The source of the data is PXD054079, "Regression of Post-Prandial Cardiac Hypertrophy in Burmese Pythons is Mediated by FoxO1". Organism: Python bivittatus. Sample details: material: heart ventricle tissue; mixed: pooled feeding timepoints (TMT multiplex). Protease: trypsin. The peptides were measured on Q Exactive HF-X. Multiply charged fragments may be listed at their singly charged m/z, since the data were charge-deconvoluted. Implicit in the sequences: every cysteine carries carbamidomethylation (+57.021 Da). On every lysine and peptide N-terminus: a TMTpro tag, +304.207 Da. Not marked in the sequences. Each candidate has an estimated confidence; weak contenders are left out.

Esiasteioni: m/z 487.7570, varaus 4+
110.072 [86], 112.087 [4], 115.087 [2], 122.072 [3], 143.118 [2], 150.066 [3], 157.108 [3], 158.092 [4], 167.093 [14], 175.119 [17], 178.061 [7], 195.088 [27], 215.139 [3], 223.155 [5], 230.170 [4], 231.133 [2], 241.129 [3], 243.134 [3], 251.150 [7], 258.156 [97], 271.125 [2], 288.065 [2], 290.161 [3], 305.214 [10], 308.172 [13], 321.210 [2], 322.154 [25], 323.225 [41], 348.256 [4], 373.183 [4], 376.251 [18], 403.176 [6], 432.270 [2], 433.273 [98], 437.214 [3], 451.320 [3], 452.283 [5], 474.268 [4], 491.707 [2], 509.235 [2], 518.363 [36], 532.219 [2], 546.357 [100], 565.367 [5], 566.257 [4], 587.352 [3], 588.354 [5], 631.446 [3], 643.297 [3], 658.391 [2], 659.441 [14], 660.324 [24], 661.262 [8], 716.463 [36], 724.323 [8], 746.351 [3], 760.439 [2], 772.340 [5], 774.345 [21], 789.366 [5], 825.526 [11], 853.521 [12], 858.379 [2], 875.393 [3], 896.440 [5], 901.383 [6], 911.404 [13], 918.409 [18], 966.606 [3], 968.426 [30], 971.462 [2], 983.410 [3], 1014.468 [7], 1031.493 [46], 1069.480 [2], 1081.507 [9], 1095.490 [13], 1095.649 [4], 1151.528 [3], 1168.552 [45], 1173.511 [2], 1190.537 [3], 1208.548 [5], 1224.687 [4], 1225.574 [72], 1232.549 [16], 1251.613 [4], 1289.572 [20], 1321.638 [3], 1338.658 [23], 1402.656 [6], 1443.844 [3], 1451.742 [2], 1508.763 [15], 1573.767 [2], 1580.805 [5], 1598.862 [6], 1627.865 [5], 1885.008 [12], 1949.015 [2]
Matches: {"AGLLGHLEEMRDM[Oxidation]R": 0.95, "AGLLGHLEEM[Oxidation]RDMR": 0.05}
Mods: oxidation on M13
Chemical formula: C75[13C]7H139N23[15N]2O25S2
Theoretical neutral mass: 1946.9991 Da
Error: -0.1 ppm
Matched intensity: 77%
Bond coverage: 11 of 13
Species: Python bivittatus
Order not shown by the fragments: M10-D12
Peak identities (first sequence):
110.072,imm(H)
112.087,imm(R-NH3)
157.108,y1-H2O
158.092,y1-NH3
167.093,internal GH-CO
175.119,y1
195.088,internal GH
215.139,internal LE-CO
223.155,internal HL-CO
243.134,internal LE
251.150,internal HL
258.156,y2-CH4SO
305.214,intact tag
308.172,internal LGH
322.154,y2
348.256,a1
373.183,y3-CH4SO
376.251,b1
403.176,internal MRD
433.273,b2
437.214,internal GHLE
491.707,y7++
509.235,internal HLEE
518.363,a3
532.219,internal EMRD
546.357,b3
631.446,a4
659.441,b4
660.324,y5-CH4SO
716.463,b5
724.323,y5
789.366,y6-CH4SO
825.526,a6
853.521,b6
918.409,y7-CH4SO
966.606,b7
1031.493,y8-CH4SO
1095.490,y8
1095.649,b8
1168.552,y9-CH4SO
1224.687,b9
1225.574,y10-CH4SO
1232.549,y9
1289.572,y10
1338.658,y11-CH4SO
1402.656,y11
1451.742,y12-CH4SO
1508.763,y13-CH4SO